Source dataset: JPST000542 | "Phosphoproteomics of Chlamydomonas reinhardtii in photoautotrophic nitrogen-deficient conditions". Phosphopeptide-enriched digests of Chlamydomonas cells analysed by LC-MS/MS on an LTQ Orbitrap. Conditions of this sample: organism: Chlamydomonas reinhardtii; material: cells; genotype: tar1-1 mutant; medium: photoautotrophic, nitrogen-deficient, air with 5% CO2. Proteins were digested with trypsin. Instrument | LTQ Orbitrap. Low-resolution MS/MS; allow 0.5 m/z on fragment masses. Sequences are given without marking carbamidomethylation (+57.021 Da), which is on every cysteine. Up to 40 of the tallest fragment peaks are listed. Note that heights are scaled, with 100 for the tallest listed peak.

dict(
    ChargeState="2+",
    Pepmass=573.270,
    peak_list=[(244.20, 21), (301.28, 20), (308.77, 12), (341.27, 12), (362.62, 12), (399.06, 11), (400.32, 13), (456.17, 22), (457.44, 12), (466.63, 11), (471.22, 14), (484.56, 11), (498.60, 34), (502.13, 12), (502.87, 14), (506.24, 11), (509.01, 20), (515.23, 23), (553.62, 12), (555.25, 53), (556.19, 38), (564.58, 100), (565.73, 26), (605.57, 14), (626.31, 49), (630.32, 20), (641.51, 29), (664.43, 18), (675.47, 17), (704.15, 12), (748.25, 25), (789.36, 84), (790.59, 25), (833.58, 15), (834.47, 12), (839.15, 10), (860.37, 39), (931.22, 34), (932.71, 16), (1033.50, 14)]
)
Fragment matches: y3 +GS[Phospho]R (399.06); y6 +GAV (626.31); y7 +Y (789.36); y8 +A (860.37); y2-H3PO4 (244.20); y3-H3PO4 (301.28); y4-H3PO4 (400.32); y5-H3PO4 (471.22); y9-H3PO4 (833.58); b7-H2O (630.32); precursor-H2O(2+) (564.58)
Candidate: ITAAYGAVGS[Phospho]R
ID confidence: 99%
Calculated mass: 1144.5278 Da; Explained intensity: 41%; Cleavages seen: 4 of 10; Neutral mass: 1144.525 Da